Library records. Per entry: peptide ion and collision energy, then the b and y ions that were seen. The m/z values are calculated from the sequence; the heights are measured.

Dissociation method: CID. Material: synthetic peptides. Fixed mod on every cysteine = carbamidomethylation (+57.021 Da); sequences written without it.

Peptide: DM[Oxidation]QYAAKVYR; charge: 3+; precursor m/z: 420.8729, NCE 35
169.595 1 y2(2+)
175.119 2 y1
219.129 4 y3(2+)
263.070 18 b2
283.176 10 y4(2+)
318.695 16 y5(2+)
338.182 13 y2
354.214 38 y6(2+)
391.128 4 b3
412.684 2 b7(2+)
435.745 63 y7(2+)
437.251 24 y3
462.218 1 b8(2+)
499.775 100 y8(2+)
554.192 4 b4
565.346 4 y4
573.292 5 y9(2+)
625.229 2 b5
636.383 3 y5
696.266 3 b6
707.420 2 y6
824.361 1 b7
870.483 1 y7
923.429 1 b8

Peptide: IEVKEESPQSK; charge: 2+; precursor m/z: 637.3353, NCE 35
234.145 4 y2
243.134 18 b2
300.174 1 b5(2+)
338.169 1 y6(2+)
342.202 7 b3
362.203 1 y3
408.211 1 b7(2+)
459.256 15 y4
466.738 16 y8(2+)
470.297 2 b4
516.272 100 y9(2+)
520.767 1 b9(2+)
546.288 27 y5
564.283 1 b10(2+)
580.793 14 y10(2+)
599.340 8 b5
675.331 20 y6
728.383 12 b6
804.373 65 y7
815.415 9 b7
912.467 1 b8
932.468 29 y8
1031.537 19 y9
1040.526 7 b9
1127.558 4 b10
1160.579 1 y10

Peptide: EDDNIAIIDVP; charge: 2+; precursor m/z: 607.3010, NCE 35
215.139 12 y2
245.077 2 b2
330.166 8 y3
360.104 5 b3
443.250 59 y4
474.147 10 b4
556.334 24 y5
587.231 28 b5
627.371 13 y6
658.268 10 b6
740.455 1 y7
771.352 72 b7
854.498 7 y8
884.436 17 b8
969.525 10 y9
999.463 23 b9
1084.552 2 y10
1098.531 100 b10

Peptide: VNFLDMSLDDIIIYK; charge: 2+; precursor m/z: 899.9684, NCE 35
310.176 15 y2
361.187 14 b3
423.260 17 y3
440.245 4 y7(2+)
474.271 11 b4
536.344 21 y4
540.303 3 y9(2+)
589.298 16 b5
649.428 10 y5
663.336 6 y11(2+)
719.879 15 y12(2+)
720.339 10 b6
764.455 100 y6
793.413 21 y13(2+)
807.371 22 b7
850.434 33 y14(2+)
879.482 33 y7
920.455 11 b8
992.566 27 y8
1035.482 12 b9
1079.598 71 y9
1150.509 11 b10
1210.639 65 y10
1263.593 11 b11
1325.666 65 y11
1376.677 17 b12
1438.750 29 y12
1489.761 12 b13
1585.818 8 y13
1652.824 8 b14

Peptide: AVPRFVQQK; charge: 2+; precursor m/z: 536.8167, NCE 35
171.113 2 b2
251.653 1 y4(2+)
268.166 1 b3
275.171 3 y2
286.171 1 b5(2+)
325.187 1 y5(2+)
403.230 2 y3
403.238 2 y6(2+)
424.267 2 b4
451.764 100 y7(2+)
463.764 1 b8(2+)
501.298 4 y8(2+)
502.298 2 y4
571.335 2 b5
649.367 3 y5
670.404 10 b6
798.462 17 b7
805.468 1 y6
902.521 22 y7
926.521 12 b8
1001.589 1 y8

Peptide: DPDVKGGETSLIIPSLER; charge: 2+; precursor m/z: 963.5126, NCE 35
304.162 1 y2
328.114 3 b3
417.246 1 y3
427.182 4 b4
504.278 3 y4
514.311 1 y9(2+)
550.267 1 b11(2+)
555.277 1 b5
601.330 28 y5
612.299 1 b6
629.356 1 y11(2+)
669.320 2 b7
686.378 1 y13(2+)
711.877 1 b14(2+)
714.414 13 y6
750.425 8 y14(2+)
755.393 1 b15(2+)
798.363 2 b8
799.959 23 y15(2+)
811.935 1 b16(2+)
827.499 5 y7
857.473 8 y16(2+)
876.457 2 b17(2+)
899.411 19 b9
905.999 100 y17(2+)
940.583 5 y8
986.443 1 b10
1027.615 4 y9
1099.527 1 b11
1128.662 5 y10
1212.611 4 b12
1257.705 1 y11
1314.726 2 y12
1325.695 12 b13
1371.748 15 y13
1422.747 1 b14
1499.843 3 y14
1509.780 1 b15
1598.911 1 y15
1713.938 1 y16
1751.906 1 b17

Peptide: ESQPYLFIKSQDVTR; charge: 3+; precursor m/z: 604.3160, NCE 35
175.119 1 y1
188.121 1 y3(2+)
217.082 1 b2
276.167 2 y2
345.140 2 b3
353.180 1 y6(2+)
375.235 3 y3
417.227 13 y7(2+)
442.193 1 b4
473.769 14 y8(2+)
490.262 29 y4
547.304 38 y9(2+)
618.321 2 y5
661.343 1 b11(2+)
685.377 5 y11(2+)
705.353 8 y6
718.341 2 b6
733.904 100 y12(2+)
768.391 2 b13(2+)
797.933 5 y13(2+)
833.448 5 y7
841.449 2 y14(2+)
865.409 3 b7
946.532 1 y8
978.493 1 b8
1093.600 1 y9
1106.588 1 b9
1206.684 1 y10
1436.706 1 b12

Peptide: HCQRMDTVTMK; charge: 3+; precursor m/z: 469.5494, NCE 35
139.580 1 y2(2+)
147.113 11 y1
190.104 1 y3(2+)
213.581 1 b3(2+)
239.638 1 y4(2+)
278.153 10 y2
290.162 2 y5(2+)
291.632 4 b4(2+)
298.097 10 b2
347.676 3 y6(2+)
357.152 2 b5(2+)
379.201 12 y3
413.196 2 y7(2+)
414.666 27 b6(2+)
426.155 6 b3
465.189 6 b7(2+)
478.269 2 y4
491.246 4 y8(2+)
514.724 18 b8(2+)
555.276 27 y9(2+)
565.247 61 b9(2+)
579.317 29 y5
582.257 9 b4
630.768 39 b10(2+)
635.291 100 y10(2+)
694.344 5 y6
713.297 2 b5
825.384 2 y7
828.324 2 b6
929.372 1 b7
981.486 1 y8
1028.440 3 b8
1129.488 1 b9

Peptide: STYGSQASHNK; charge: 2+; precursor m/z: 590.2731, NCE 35
189.087 4 b2
261.156 15 y2
342.675 1 y6(2+)
352.150 2 b3
386.191 3 y7(2+)
398.215 11 y3
409.172 5 b4
414.702 9 y8(2+)
460.199 5 b9(2+)
485.247 27 y4
496.204 100 b5
496.233 100 y9(2+)
517.220 12 b10(2+)
546.757 15 y10(2+)
556.284 25 y5
624.262 2 b6
684.342 14 y6
695.299 4 b7
771.374 21 y7
782.332 2 b8
828.396 53 y8
919.390 14 b9
991.459 26 y9
1033.433 15 b10

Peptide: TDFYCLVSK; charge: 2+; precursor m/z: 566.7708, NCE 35
217.082 29 b2
234.145 18 y2
333.213 9 y3
364.150 18 b3
385.199 1 y6(2+)
446.297 8 y4
458.733 38 y7(2+)
516.247 2 y8(2+)
527.214 11 b4
606.328 42 y5
687.244 3 b5
769.391 57 y6
800.328 8 b6
899.397 22 b7
916.460 100 y7
986.429 5 b8
1031.487 3 y8

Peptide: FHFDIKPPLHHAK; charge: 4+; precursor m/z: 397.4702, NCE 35
143.071 1 b2(2+)
147.113 1 y1
164.761 1 y4(3+)
178.108 1 y3(2+)
202.455 1 y5(3+)
218.150 1 y2
246.638 1 y4(2+)
263.475 1 b6(3+)
267.157 1 y7(3+)
274.119 1 b4(2+)
285.135 7 b2
309.856 1 y8(3+)
328.176 1 b8(3+)
330.661 1 b5(2+)
347.550 100 y9(3+)
351.706 3 y6(2+)
355.209 2 y3
365.871 1 b9(3+)
385.893 1 y10(3+)
400.232 5 y7(2+)
411.557 1 b10(3+)
432.203 1 b3
434.915 9 y11(3+)
443.235 1 b7(2+)
457.244 2 b11(3+)
464.280 3 y8(2+)
480.923 15 b12(3+)
492.268 3 y4
520.822 1 y9(2+)
547.230 37 b4
548.303 15 b9(2+)
578.335 1 y10(2+)
605.352 1 y5
616.832 1 b10(2+)
651.870 1 y11(2+)
660.314 2 b5
685.362 1 b11(2+)
702.405 2 y6
720.399 1 y12(2+)
720.880 1 b12(2+)
788.409 1 b6
799.457 1 y7

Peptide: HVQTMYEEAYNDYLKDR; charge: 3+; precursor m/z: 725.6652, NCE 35
237.135 23 b2
266.166 1 y4(2+)
290.146 7 y2
299.144 1 b5(2+)
347.698 22 y5(2+)
365.193 3 b3
380.676 1 b6(2+)
405.211 4 y6(2+)
418.241 14 y3
445.197 4 b7(2+)
462.233 9 y7(2+)
466.241 4 b4
509.719 7 b8(2+)
531.325 19 y4
543.764 12 y8(2+)
545.237 4 b9(2+)
579.283 39 y9(2+)
597.281 22 b5
626.769 4 b10(2+)
643.804 8 y10(2+)
683.790 1 b11(2+)
694.388 27 y5
708.326 14 y11(2+)
741.304 4 b12(2+)
760.345 22 b6
789.857 20 y12(2+)
809.415 25 y6
822.835 1 b13(2+)
855.377 16 y13(2+)
879.377 2 b14(2+)
889.387 24 b7
905.901 70 y14(2+)
923.458 45 y7
943.425 1 b15(2+)
1000.938 48 b16(2+)
1018.430 26 b8
1019.465 100 y16(2+)
1086.521 29 y8
1089.467 35 b9
1157.559 16 y9
1252.530 6 b10
1286.601 8 y10
1366.573 2 b11
1415.644 4 y11
1481.600 6 b12
1578.707 2 y12
1644.663 1 b13
1709.748 1 y13
1757.748 1 b14
1810.795 1 y14

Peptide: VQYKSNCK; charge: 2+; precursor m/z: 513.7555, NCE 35
147.113 1 y1
228.134 26 b2
260.150 4 b4(2+)
307.143 4 y2
318.660 1 y5(2+)
391.198 8 b3
400.192 7 y6(2+)
421.186 3 y3
440.703 1 b7(2+)
464.221 21 y7(2+)
508.218 16 y4
519.293 1 b4
606.325 2 b5
636.313 21 y5
720.367 2 b6
799.377 100 y6
880.398 6 b7
927.435 1 y7

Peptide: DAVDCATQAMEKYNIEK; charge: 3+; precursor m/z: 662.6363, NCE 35
187.071 1 b2
195.123 1 y3(2+)
252.145 1 y4(2+)
276.155 1 y2
286.140 4 b3
389.239 1 y3
401.167 2 b4
462.245 1 y7(2+)
503.282 1 y4
527.766 1 y8(2+)
561.197 2 b5
563.284 2 y9(2+)
627.313 5 y10(2+)
632.234 3 b6
666.346 1 y5
677.837 7 y11(2+)
713.356 8 y12(2+)
733.282 1 b7
742.313 1 b13(2+)
793.371 21 y13(2+)
794.441 3 y6
799.335 1 b14(2+)
850.885 100 y14(2+)
855.877 2 b15(2+)
861.341 1 b8
900.419 34 y15(2+)
923.483 1 y7
932.378 1 b9
935.937 1 y16(2+)
1054.524 1 y8
1063.418 1 b10
1125.561 1 y9
1192.461 1 b11
1425.704 1 y12